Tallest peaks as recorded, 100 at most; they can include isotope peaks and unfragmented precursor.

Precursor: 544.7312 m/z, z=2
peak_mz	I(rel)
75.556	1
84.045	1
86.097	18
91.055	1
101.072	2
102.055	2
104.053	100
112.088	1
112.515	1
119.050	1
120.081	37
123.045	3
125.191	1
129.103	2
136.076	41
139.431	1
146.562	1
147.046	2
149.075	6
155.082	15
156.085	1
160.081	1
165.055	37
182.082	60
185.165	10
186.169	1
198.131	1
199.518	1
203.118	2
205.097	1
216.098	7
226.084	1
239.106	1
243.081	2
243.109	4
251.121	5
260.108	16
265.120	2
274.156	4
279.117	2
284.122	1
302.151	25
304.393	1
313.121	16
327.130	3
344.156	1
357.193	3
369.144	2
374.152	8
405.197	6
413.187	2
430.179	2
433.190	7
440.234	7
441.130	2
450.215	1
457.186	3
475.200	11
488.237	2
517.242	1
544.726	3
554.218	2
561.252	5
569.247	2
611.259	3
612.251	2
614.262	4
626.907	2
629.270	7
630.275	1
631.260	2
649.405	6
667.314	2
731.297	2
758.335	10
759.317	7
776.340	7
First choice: MQNTPGFMY
Confidence in the match: 0.99
Calculated mass: 1087.4467 Da; Error: +1.1 ppm; Organism: Homo sapiens; Measured neutral mass: 1087.448 Da
Peaks accounted for:
84.045	immonium Q-NH3
101.072	immonium Q
104.053	immonium M
120.081	immonium F
136.076	immonium Y
155.082	int PG
156.085	int PG 13C
182.082	y1
205.097	int GF
216.098	int NT
243.081	b2-NH3
243.109	int QN
251.121	int FM-CO
260.108	b2
279.117	int FM
302.151	int PGF
313.121	y2
344.156	int QNT
374.152	b3
433.190	int PGFM
457.186	b4-H2O
475.200	b4
611.259	b6-H2O
612.251	b6-NH3
614.262	y5
629.270	b6
630.275	b6 13C
758.335	b7-H2O
759.317	b7-NH3
776.340	b7

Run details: The sample originates from Homo sapiens. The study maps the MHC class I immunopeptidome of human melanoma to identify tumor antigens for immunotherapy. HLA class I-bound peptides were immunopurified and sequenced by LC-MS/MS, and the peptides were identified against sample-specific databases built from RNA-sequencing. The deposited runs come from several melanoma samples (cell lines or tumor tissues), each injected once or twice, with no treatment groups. Recorded for this sample: extract: MHC class I immunoprecipitated peptides. Undigested sample; no protease applied. The instrument in this experiment was orbitrap.